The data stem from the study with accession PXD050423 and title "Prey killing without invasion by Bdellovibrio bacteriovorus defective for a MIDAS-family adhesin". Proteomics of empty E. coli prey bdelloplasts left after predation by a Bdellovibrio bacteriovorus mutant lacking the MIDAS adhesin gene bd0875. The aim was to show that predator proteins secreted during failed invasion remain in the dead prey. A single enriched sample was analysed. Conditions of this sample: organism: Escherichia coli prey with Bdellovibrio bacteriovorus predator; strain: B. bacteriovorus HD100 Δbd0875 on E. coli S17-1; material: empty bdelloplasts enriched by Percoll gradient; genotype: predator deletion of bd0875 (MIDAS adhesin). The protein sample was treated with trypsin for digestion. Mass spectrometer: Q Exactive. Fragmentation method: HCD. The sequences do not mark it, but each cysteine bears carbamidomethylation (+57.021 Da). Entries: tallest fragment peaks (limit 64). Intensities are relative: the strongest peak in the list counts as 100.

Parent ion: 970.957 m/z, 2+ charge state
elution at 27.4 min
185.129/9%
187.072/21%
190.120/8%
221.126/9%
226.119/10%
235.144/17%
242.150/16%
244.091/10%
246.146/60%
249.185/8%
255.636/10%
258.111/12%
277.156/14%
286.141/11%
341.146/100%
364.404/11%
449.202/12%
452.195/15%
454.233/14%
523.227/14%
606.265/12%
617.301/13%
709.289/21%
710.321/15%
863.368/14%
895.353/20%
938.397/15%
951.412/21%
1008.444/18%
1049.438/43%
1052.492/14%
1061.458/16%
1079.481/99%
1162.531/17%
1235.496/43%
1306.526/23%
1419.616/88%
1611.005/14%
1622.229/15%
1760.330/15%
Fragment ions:
185.129  b2
226.119  internal GAP
242.150  b3
244.091  internal GEG
246.146  y2
258.111  internal AGE
286.141  internal GDL
341.146  internal PAGD
449.202  internal GDLY
454.233  internal PAGDL
710.321  b16(2+)
951.412  b10
1008.444  b11
1061.458  b12-H2O
1079.481  b12
1419.616  b16
Suggested sequence: LAGEGEAGEHGAPAGDLYVQ
Conf.: fairly confident
Calculated monoisotopic mass: 1939.8912 Da
Matched intensity: 56%
Bonds covered: 7 of 19
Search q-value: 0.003
Observed mass: 1939.899 Da
Order not fixed by the main ion series: L1-A2, E4-H10, P13-D16, L17-Y18, V19-Q20